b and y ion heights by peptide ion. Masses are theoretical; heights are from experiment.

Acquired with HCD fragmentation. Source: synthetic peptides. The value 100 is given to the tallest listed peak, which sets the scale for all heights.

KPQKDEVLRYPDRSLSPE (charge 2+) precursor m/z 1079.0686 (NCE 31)
	226.1550 : 4 = b2
	245.1132 : 13 = y2
	332.1452 : 3 = y3
	354.2136 : 6 = b3
	482.3085 : 7 = b4
	597.3355 : 40 = b5
	688.3624 : 100 = y6
	716.3832 : 4 = y12(2+)
	726.3781 : 8 = b6
	780.9045 : 62 = y13(2+)
	803.3893 : 4 = y7
	813.4415 : 13 = b13(2+)
	825.4465 : 6 = b7
	838.4179 : 8 = y14(2+)
	900.4421 : 13 = y8
	902.4654 : 10 = y15(2+)
	913.4996 : 12 = b15(2+)
	938.5306 : 7 = b8
	957.0156 : 15 = b16(2+)
	966.4947 : 30 = y16(2+)
	1005.5420 : 9 = b17(2+)
	1063.5055 : 19 = y9
	1094.6317 : 9 = b9
	1257.6949 : 6 = b10
	1469.7747 : 33 = b12
	1560.8016 : 10 = y13

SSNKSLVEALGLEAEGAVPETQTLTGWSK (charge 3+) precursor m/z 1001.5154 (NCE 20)
	147.1128 : 1 = y1
	234.1448 : 4 = y2
	477.2456 : 3 = y4
	543.7931 : 2 = b11(2+)
	578.2933 : 4 = y5
	600.3351 : 3 = b12(2+)
	617.3253 : 1 = b6
	624.3170 : 34 = y11(2+)
	664.8564 : 4 = b13(2+)
	673.8512 : 5 = y12(2+)
	691.3774 : 2 = y6
	700.3750 : 4 = b14(2+)
	716.3937 : 5 = b7
	764.8963 : 7 = b15(2+)
	792.4250 : 1 = y7
	793.4070 : 12 = b16(2+)
	828.9256 : 20 = b17(2+)
	845.4363 : 4 = b8
	878.4598 : 27 = b18(2+)
	916.4734 : 5 = b9
	920.4836 : 3 = y8
	1021.5313 : 4 = y9
	1029.5575 : 8 = b10
	1086.5790 : 3 = b11
	1106.0605 : 2 = b22(2+)
	1144.0763 : 2 = y22(2+)
	1150.5739 : 3 = y10
	1193.6105 : 1 = y23(2+)
	1199.6631 : 4 = b12
	1247.6266 : 100 = y11
	1346.6951 : 11 = y12
	1385.2007 : 2 = b27(2+)
	1399.7427 : 2 = b14
	1417.7322 : 2 = y13
	1474.7537 : 6 = y14
	1528.7853 : 3 = b15
	1603.7963 : 1 = y15
	1656.8439 : 2 = b17
	1755.9124 : 7 = b18

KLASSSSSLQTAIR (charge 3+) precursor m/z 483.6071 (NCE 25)
	175.1190 : 13 = y1
	230.6475 : 7 = y4(2+)
	288.2030 : 11 = y2
	294.6768 : 11 = y5(2+)
	313.2234 : 3 = b3
	351.2189 : 9 = y6(2+)
	359.2401 : 26 = y3
	374.6954 : 5 = b8(2+)
	431.2375 : 6 = b9(2+)
	460.2878 : 100 = y4
	487.2875 : 3 = b5
	495.2667 : 6 = b10(2+)
	545.7906 : 7 = b11(2+)
	574.3195 : 8 = b6
	588.3464 : 99 = y5
	661.3515 : 15 = b7
	701.4304 : 9 = y6
	748.3835 : 67 = b8
	788.4625 : 6 = y7
	861.4677 : 26 = b9
	989.5262 : 6 = b10

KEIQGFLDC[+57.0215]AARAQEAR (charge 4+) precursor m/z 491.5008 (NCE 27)
	175.1190 : 2 = y1
	246.1561 : 7 = y2
	250.1474 : 2 = b4(2+)
	258.1448 : 1 = b2
	278.6581 : 2 = b5(2+)
	344.8383 : 5 = y9(3+)
	352.1923 : 2 = b6(2+)
	365.7014 : 2 = y6(2+)
	371.2289 : 4 = b3
	375.1987 : 1 = y3
	383.1806 : 4 = y10(3+)
	401.2199 : 12 = y7(2+)
	408.7343 : 1 = b7(2+)
	420.8753 : 5 = y11(3+)
	436.7385 : 24 = y8(2+)
	466.2478 : 1 = b8(2+)
	469.8981 : 1 = y12(3+)
	499.2875 : 4 = b4
	503.2572 : 1 = y4
	516.7538 : 46 = y9(2+)
	546.2631 : 1 = b9(2+)
	556.3090 : 19 = b5
	573.2824 : 1 = b15(3+)
	574.2673 : 100 = y10(2+)
	630.8093 : 45 = y11(2+)
	703.3774 : 25 = b6
	732.8542 : 6 = y13(2+)
	816.4614 : 3 = b7
	931.4883 : 2 = b8

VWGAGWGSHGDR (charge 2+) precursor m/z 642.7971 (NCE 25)
	175.1190 : 10 = y1
	286.1550 : 35 = b2
	343.1765 : 21 = b3
	347.1674 : 3 = y3
	414.2136 : 10 = b4
	471.2350 : 7 = b5
	471.7125 : 5 = y9(2+)
	484.2263 : 7 = y4
	500.2232 : 37 = y10(2+)
	571.2583 : 11 = y5
	593.2629 : 54 = y11(2+)
	628.2798 : 34 = y6
	657.3143 : 8 = b6
	714.3358 : 3 = b7
	814.3591 : 12 = y7
	871.3806 : 38 = y8
	942.4177 : 13 = y9
	999.4391 : 100 = y10

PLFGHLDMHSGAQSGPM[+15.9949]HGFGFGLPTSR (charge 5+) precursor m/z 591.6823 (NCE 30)
	175.1190 : 4 = y1
	211.1441 : 11 = b2
	230.6293 : 52 = y4(2+)
	262.1510 : 4 = y2
	287.1714 : 2 = y5(2+)
	315.6821 : 1 = y6(2+)
	358.2125 : 1 = b3
	363.1987 : 18 = y3
	390.7056 : 1 = b7(2+)
	415.2340 : 1 = b4
	421.8695 : 1 = b12(3+)
	460.2514 : 100 = y4
	464.5557 : 2 = b13(3+)
	524.7553 : 4 = b9(2+)
	568.2713 : 4 = b10(2+)
	573.3355 : 1 = y5
	588.2825 : 2 = y17(3+)
	596.7820 : 3 = b11(2+)
	630.3569 : 4 = y6
	632.3006 : 6 = b12(2+)
	639.6226 : 2 = b18(3+)
	658.6297 : 5 = b19(3+)
	665.3770 : 1 = b6
	696.3299 : 5 = b13(2+)
	707.6525 : 4 = b20(3+)
	710.3455 : 1 = y13(2+)
	726.6597 : 17 = b21(3+)
	739.8459 : 3 = b14(2+)
	768.3566 : 3 = b15(2+)
	775.6824 : 3 = b22(3+)
	780.4039 : 5 = b7
	782.3723 : 2 = y15(2+)
	794.6896 : 22 = b23(3+)
	834.4468 : 1 = y8
	911.4444 : 2 = b8
	927.4285 : 1 = b27(3+)
	1191.5308 : 2 = b23(2+)

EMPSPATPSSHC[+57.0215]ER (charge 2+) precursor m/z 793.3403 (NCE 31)
	175.1190 : 3 = y1
	261.0904 : 11 = b2
	358.1431 : 2 = b3
	436.6876 : 7 = y7(2+)
	487.2114 : 10 = y8(2+)
	571.2564 : 73 = y10(2+)
	614.7724 : 8 = y11(2+)
	663.2988 : 48 = y12(2+)
	688.2831 : 3 = y5
	728.8190 : 7 = y13(2+)
	872.3679 : 100 = y7
	973.4156 : 23 = y8
	1044.4528 : 10 = y9
	1141.5055 : 52 = y10
	1228.5375 : 17 = y11
	1325.5903 : 23 = y12

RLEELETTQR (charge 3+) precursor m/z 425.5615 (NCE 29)
	175.1190 : 13 = y1
	202.6162 : 1 = y3(2+)
	253.1401 : 1 = y4(2+)
	270.1924 : 8 = b2
	303.1775 : 11 = y2
	399.2350 : 23 = b3
	404.2252 : 21 = y3
	505.2729 : 56 = y4
	528.2776 : 100 = b4
	634.3155 : 24 = y5
	641.3617 : 37 = b5
	770.4043 : 14 = b6

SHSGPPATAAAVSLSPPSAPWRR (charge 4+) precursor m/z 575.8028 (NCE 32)
	175.1190 : 8 = y1
	225.0982 : 8 = b2
	282.1323 : 4 = b6(2+)
	317.6508 : 4 = b7(2+)
	368.1747 : 5 = b8(2+)
	403.6932 : 20 = b9(2+)
	439.2118 : 22 = b10(2+)
	466.2045 : 5 = b5
	474.7303 : 10 = b11(2+)
	483.7670 : 32 = y8(2+)
	527.2831 : 44 = y9(2+)
	583.8251 : 26 = y10(2+)
	627.3411 : 100 = y11(2+)
	634.2944 : 8 = b7
	676.8753 : 57 = y12(2+)
	712.3939 : 52 = y13(2+)
	735.3420 : 10 = b8
	747.9124 : 27 = y14(2+)
	783.4310 : 9 = y15(2+)
	806.3792 : 15 = b9
	833.9548 : 5 = y16(2+)
	877.4163 : 9 = b10
	948.4534 : 12 = b11
	966.5261 : 5 = y19(2+)
	966.5268 : 5 = y8